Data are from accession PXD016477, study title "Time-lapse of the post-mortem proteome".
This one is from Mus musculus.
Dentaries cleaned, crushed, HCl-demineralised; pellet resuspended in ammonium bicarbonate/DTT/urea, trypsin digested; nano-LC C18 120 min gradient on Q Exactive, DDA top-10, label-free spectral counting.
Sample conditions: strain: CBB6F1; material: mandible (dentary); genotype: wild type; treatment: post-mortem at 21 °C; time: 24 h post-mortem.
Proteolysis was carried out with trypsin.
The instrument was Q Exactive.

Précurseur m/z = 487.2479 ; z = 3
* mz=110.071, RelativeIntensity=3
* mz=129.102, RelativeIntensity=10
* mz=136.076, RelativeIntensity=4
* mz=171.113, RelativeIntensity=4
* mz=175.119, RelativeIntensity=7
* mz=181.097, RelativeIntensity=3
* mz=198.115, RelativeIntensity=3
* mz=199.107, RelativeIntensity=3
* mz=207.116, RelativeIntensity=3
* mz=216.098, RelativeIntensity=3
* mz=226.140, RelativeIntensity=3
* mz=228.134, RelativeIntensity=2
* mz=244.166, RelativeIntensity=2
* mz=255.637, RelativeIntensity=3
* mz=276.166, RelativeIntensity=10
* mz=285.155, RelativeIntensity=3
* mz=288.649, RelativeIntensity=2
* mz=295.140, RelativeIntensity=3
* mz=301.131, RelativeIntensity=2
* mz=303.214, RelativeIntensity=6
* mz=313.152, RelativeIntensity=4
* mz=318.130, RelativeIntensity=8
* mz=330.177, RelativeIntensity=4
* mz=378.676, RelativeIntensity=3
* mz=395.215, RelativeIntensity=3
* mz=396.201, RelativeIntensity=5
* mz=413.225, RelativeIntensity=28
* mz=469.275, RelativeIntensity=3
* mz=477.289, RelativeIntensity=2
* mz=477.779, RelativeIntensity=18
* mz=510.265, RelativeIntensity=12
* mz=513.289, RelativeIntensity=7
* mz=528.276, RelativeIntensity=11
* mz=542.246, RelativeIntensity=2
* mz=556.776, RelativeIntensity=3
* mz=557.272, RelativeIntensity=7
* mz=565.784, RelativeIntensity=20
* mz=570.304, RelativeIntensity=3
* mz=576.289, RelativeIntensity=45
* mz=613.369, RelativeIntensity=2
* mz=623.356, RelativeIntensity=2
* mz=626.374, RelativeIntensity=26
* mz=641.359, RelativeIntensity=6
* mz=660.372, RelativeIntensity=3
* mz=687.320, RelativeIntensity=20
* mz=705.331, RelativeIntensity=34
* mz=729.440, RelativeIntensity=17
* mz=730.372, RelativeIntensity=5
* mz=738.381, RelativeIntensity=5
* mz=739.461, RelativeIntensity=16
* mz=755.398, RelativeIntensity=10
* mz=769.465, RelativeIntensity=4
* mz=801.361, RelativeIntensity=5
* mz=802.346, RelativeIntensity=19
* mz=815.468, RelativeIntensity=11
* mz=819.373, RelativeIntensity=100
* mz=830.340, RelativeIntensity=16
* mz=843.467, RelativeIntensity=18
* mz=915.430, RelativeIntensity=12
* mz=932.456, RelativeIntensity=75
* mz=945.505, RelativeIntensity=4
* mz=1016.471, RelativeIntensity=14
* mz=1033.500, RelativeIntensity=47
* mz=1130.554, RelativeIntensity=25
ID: KSNPTLNEYHTR
Est. probability: 0.99
PTMs: none | Error: +0.2 ppm | Intensity explained: 74% | Backbone bonds with an ion: 9 of 11 | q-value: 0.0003 | Termini: one end was not made by the enzyme | Order not fixed by the main ion series: K1-N3
Identified fragments:
- y6, 819.373
- y7, 932.456
- y8, 1033.500
- y4, 576.289
- y5, 705.331
- y3, 413.225
- y9, 1130.554
- y9²⁺, 565.784
- y5-H2O, 687.320
- y6-NH3, 802.346
- y8-NH3, 1016.471
- b5-H2O, 510.265
- y7-NH3, 915.430
- b5, 528.276
- b7, 755.398
- y2, 276.166
- y1, 175.119
- y9-NH3²⁺, 557.272
- b6, 641.359
- b7-NH3, 738.381
- p²⁺, 730.372
- y6-H2O, 801.361
- y3-NH3, 396.201
- b3-NH3, 313.152
- immonium Y, 136.076
- b3, 330.177
- b2-NH3, 199.107
- y3-H2O, 395.215
- b5-H2O²⁺, 255.637
- y9-H2O²⁺, 556.776
- immonium H, 110.071
- y3²⁺, 207.116
- int. LN, 228.134
- b6-H2O, 623.356
- int. YH, 301.131
- a6, 613.369
- y4²⁺, 288.649